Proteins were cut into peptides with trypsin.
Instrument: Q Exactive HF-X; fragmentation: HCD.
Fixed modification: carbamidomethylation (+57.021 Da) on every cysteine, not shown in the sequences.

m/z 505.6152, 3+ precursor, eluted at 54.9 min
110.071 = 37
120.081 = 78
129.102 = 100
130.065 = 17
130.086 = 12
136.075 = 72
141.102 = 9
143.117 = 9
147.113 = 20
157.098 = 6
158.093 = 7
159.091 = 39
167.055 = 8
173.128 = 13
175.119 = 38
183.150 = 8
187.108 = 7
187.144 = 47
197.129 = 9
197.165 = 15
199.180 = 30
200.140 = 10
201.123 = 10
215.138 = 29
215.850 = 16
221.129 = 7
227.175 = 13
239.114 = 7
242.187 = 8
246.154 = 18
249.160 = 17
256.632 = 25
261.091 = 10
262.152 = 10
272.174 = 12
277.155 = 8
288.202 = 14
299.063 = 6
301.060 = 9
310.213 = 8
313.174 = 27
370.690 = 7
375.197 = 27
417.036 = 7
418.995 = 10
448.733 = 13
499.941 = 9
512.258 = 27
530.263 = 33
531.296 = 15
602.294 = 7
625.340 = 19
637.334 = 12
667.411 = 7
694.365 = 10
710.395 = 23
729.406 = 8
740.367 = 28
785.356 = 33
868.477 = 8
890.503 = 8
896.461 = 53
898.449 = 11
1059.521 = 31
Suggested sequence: KLTLYGVDLHEAR (99%)
PTMs: none; Molecular formula: C68H111N19O20; Precursor error: -1.0 ppm; Cleavages seen: 9 of 12; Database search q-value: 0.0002
Assignments: 110.071 -> immonium H; 136.075 -> immonium Y; 158.093 -> y1-NH3; 175.119 -> y1; 242.187 -> b2; 246.154 -> y2; 256.632 -> y4++; 313.174 -> y5++; 370.690 -> y6++; 375.197 -> y3; 448.733 -> y8++; 499.941 -> precursor-NH3+++; 512.258 -> y4; 530.263 -> y9++; 625.340 -> y5; 637.334 -> y11++; 740.367 -> y6; 890.503 -> b8; 896.461 -> y8; 1059.521 -> y9